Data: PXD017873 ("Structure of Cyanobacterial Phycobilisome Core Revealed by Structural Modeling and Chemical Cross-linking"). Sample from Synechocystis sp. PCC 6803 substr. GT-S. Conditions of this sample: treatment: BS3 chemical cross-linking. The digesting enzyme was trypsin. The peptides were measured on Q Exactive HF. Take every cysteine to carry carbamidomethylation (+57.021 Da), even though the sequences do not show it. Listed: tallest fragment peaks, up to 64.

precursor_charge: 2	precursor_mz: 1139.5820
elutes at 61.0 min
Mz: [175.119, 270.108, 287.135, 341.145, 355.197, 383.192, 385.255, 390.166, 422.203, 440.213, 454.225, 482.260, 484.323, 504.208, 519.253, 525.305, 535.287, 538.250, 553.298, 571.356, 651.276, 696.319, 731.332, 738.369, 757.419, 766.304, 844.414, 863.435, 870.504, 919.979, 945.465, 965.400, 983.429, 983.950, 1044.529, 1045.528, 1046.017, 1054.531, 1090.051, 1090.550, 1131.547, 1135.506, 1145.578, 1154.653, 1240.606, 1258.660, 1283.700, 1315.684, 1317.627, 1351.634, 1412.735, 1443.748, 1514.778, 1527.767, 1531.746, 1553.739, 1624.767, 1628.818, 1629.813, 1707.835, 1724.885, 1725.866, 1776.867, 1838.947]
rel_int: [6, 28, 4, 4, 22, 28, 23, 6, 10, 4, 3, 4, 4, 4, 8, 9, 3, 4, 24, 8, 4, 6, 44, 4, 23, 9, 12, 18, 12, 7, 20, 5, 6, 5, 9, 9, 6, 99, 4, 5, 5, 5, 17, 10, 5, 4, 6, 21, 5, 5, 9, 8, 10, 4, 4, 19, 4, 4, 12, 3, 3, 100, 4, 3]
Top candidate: VAPGDIPTDEEGNIIGESVPIR
Match confidence: confident, 99%
Modifications: none
Calculated monoisotopic mass: 2277.1489 Da
Cleavages seen: 15 of 21
Measured neutral mass: 2277.149 Da
Order not fixed by the main ion series: P3-D5, G12-I14, G16-E17, P20-I21
Fragment ions: y1 175.119; int(PGD) 270.108; int(APGD) 341.145; int(PGDI) 383.192; y3 385.255; b5-H2O 422.203; b5 440.213; y4 484.323; a6 525.305; b6-H2O 535.287; b6 553.298; y5 571.356; y7 757.419; y16²⁺ 863.435; y8 870.504; y17²⁺ 919.979; y20-H2O²⁺ 1045.528; y20-NH3²⁺ 1046.017; y20²⁺ 1054.531; y21²⁺ 1090.051; y21²⁺ 13C 1090.550; y11 1154.653; y12 1283.700; y13 1412.735; y14 1527.767; y15 1628.818; y16 1725.866; y17 1838.947